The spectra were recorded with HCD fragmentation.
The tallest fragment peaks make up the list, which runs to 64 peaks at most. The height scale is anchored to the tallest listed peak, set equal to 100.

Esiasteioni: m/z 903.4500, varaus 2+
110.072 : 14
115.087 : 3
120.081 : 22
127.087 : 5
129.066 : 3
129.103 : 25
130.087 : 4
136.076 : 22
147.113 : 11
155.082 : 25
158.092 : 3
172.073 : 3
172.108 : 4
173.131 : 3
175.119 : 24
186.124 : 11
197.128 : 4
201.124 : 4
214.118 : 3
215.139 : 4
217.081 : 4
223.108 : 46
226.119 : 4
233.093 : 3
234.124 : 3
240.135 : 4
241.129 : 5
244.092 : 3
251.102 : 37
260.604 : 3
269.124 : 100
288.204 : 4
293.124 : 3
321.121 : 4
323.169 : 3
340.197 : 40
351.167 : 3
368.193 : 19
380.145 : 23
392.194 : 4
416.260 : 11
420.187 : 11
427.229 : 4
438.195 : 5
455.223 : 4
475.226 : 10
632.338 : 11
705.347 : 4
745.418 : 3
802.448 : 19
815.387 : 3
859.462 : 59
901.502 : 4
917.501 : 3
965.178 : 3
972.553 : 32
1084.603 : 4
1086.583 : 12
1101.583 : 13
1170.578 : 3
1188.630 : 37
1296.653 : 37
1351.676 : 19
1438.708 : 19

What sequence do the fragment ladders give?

From precursor m/z 903.4500 and charge 2+, the neutral mass comes to 1804.885 Da.

The y series goes from the C-terminus, and its starting value is water plus a proton (19.018):
y1 175.119: +156.101 = R
y2 288.204: +113.085 = L/I
y3 416.260: +128.056 = Q
y5 632.338: +216.078 = perhaps D + T, or E + S (order unknown)
y6 745.418: +113.080 = L/I
y7 802.448: +57.030 = G
y8 859.462: +57.014 = G
y9 972.553: +113.091 = L/I
y10 1101.583: +129.030 = E
y11 1188.630: +87.047 = S
y12 1351.676: +163.046 = Y
y13 1438.708: +87.032 = S
The whole peptide (MH+) lies 367.18 above the last y ion, matching a gap (residues unknown)

In the b series, reading runs from the N-terminus and begins at a proton (1.007):
b2 155.082: +154.075 = perhaps G + P (order unknown)
b3 269.124: +114.042 = N
b4 368.193: +99.069 = V
b5 455.223: +87.030 = S

So far the sequence reads {154.075}NVSYSELGGL{216.078}QLR, with masses in place of the unread parts. Leu and Ile weigh the same, so both are written L.

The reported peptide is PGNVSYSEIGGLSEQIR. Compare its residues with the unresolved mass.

- PG: calculated 154.074, observed 154.075
- SE: calculated 216.075, observed 216.078
Total: 1804.896 Da calculated, 1804.885 Da from the precursor.

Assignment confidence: 90%
Ion assignments: 127.087 -> a2, 136.076 -> imm(Y), 155.082 -> b2, 158.092 -> y1-NH3, 172.073 -> int. GN, 175.119 -> y1, 186.124 -> int. NV-CO, 201.124 -> int. LS, 214.118 -> int. NV, 217.081 -> int. SE, 223.108 -> int. SY-CO, 233.093 -> int. SY-H2O, 241.129 -> a3, 251.102 -> int. SY, 269.124 -> b3, 288.204 -> y2, 340.197 -> a4, 351.167 -> b4-NH3, 368.193 -> b4, 380.145 -> int. YSE, 416.260 -> y3, 427.229 -> a5, 438.195 -> b5-NH3, 455.223 -> b5, 632.338 -> y5, 745.418 -> y6, 802.448 -> y7, 859.462 -> y8, 972.553 -> y9, 1101.583 -> y10, 1188.630 -> y11, 1351.676 -> y12, 1438.708 -> y13